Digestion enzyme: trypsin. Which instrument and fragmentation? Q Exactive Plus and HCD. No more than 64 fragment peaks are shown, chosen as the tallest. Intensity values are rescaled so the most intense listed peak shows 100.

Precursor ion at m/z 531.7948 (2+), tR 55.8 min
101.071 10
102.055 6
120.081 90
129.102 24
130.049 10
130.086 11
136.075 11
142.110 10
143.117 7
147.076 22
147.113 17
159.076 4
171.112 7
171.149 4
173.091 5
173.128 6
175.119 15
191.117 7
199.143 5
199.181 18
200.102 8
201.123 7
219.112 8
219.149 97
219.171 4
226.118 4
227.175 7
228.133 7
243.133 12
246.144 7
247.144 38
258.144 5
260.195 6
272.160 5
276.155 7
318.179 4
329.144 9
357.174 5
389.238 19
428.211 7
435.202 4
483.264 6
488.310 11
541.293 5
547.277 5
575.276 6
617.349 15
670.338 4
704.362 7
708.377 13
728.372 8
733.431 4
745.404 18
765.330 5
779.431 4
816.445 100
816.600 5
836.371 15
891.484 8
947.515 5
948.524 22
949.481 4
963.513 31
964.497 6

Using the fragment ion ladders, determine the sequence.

The precursor at m/z 531.7948 with charge 2+ has a neutral mass of 1061.575 Da.

y series, read from the C-terminus, beginning at water plus a proton (19.018):
y1 147.113: +128.095 = K
y2 276.155: +129.042 = E
y3 389.238: +113.083 = L/I
y4 488.310: +99.072 = V
y5 617.349: +129.039 = E
y6 745.404: +128.055 = Q
y7 816.445: +71.041 = A
y8 963.513: +147.068 = F
MH+ - last y ion: 99.07 = V

b ladder, starting at 1.007 for a proton, read from the N-terminus:
b2 247.144: +246.137 = a gap (could be F + V, in either order)
b3 318.179: +71.035 = A
b5 575.276: +257.097 = a gap (could be A + W, or C(+57.02) + P, or E + Q, in either order)

We match the spectrum to VFAQEVLEK, calculated mass 1061.576 Da. These steps cannot tell L from I.

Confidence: very high
Peak assignments: 101.07 immonium Q; 102.06 immonium E; 120.08 immonium F; 129.10 y1-H2O; 130.09 y1-NH3; 147.11 y1; 191.12 internal FA-CO; 200.10 internal AQ; 219.11 internal FA; 219.15 a2; 243.13 internal LE; 247.14 b2; 258.14 y2-H2O; 276.16 y2; 318.18 b3; 329.14 internal AQE; 357.17 internal QEV; 389.24 y3; 428.21 internal AQEV; 488.31 y4; 575.28 b5; 617.35 y5; 745.40 y6; 816.45 y7; 963.51 y8